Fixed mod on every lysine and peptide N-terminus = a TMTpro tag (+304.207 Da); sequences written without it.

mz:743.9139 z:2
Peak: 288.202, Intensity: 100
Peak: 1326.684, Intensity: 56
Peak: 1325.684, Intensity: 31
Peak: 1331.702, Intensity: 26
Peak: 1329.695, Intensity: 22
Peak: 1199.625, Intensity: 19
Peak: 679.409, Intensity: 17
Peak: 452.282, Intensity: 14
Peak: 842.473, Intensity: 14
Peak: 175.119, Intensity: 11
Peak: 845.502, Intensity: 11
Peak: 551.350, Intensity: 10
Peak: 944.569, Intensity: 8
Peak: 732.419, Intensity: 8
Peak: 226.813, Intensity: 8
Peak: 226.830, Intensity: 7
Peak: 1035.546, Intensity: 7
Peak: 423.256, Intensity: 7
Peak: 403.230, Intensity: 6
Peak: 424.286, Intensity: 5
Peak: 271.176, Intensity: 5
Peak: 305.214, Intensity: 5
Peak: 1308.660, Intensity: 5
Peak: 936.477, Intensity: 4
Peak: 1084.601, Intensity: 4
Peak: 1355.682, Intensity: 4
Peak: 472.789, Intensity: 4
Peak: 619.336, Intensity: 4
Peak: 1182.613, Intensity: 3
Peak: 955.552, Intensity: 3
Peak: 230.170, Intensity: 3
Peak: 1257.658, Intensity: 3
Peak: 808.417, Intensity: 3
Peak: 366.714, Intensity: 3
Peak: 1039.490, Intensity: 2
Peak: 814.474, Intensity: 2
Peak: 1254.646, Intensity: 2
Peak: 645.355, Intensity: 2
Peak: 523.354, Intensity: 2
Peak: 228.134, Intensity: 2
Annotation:
175.119 y1
228.134 int. VQ
271.176 y2-NH3
288.202 y2
305.214 cleaved tag
403.230 y3
424.286 a1
452.282 b1
523.354 a2
551.350 b2
645.355 y5
679.409 b3
808.417 y6
814.474 a4
842.473 b4
936.477 y7
955.552 b5
1035.546 y8
1084.601 b6
1199.625 b7
Putative peptide: FVQYIEDIR
Est. probability: 0.99
Modified residues: only the fixed ones; Precursor error: -1.3 ppm; Share of listed intensity explained: 52%; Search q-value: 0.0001; Organism: Bdellovibrio bacteriovorus; Precursor neutral mass: 1485.813 Da; Stretches of unproven order: none

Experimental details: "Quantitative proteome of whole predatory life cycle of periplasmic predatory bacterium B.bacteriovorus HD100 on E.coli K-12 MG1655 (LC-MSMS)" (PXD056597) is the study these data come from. The sample analysed here came from Bdellovibrio bacteriovorus HD100. Sample conditions: strain: HD100 and K-12 MG1655; material: cell pellet; genotype: wild type; medium: Ca/HEPES buffer. enzyme=trypsin. The mass spectrometer used for acquisition was Orbitrap Fusion Lumos.